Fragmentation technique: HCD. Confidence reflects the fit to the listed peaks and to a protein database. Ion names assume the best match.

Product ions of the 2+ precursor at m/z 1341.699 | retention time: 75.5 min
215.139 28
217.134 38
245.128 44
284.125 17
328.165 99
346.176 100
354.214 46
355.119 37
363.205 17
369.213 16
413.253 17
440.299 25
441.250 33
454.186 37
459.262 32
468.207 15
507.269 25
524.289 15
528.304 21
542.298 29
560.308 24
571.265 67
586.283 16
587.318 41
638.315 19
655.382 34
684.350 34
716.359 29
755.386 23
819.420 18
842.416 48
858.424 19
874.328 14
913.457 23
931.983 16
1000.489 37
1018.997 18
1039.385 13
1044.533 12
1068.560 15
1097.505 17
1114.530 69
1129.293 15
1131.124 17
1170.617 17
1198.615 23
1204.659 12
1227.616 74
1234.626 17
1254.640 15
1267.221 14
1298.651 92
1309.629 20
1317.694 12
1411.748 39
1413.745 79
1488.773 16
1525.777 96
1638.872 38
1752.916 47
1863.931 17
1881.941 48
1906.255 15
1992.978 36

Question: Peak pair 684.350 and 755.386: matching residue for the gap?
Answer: Taking the difference yields 71.036, in agreement with alanine (A), residue mass 71.037.

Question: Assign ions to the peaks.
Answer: 354.214: y(3) +HVV | 571.265: y(5) +GC[Carbamidomethyl] | 684.350: y(6) +I | 755.386: y(7) +A | 842.416: y(8) +S | 913.457: y(9) +A | 1000.489: y(10) +S | 1114.530: y(11) +N | 1227.616: y(12) +L | 1298.651: y(13) +A | 1411.748: y(14) +L | 1525.777: y(15) +N | 1638.872: y(16) +L | 1752.916: y(17) +N | 1881.941: y(18) +E | 1234.626: y(23)^2 | 215.139: b(2) +LT | 459.262: b(4) +PF | 560.308: b(5) +T | 1044.533: b(9) | 1097.505: y(11)-NH3 | 1863.931: y(18)-H2O | 1992.978: y(19)-NH3 | 441.250: b(4)-H2O | 542.298: b(5)-H2O | 655.382: b(6)-H2O | 1254.640: b(11)-NH3 | 217.134: internal-PF-CO | 245.128: internal-PF | 328.165: internal-TPF-H2O | 346.176: internal-TPF | 355.119: internal-GC[Carbamidomethyl]H | 454.186: internal-GC[Carbamidomethyl]HV | 587.318: internal-PFTIQ | 716.359: internal-PFTIQE

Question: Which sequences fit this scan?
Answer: LTPFTIQENLNLALNSASAIGC[Carbamidomethyl]HVV
Confidence in the match: confident, 99%

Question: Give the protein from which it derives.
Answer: Plastin-2 (LCP1, P13796), residues 185 to 209.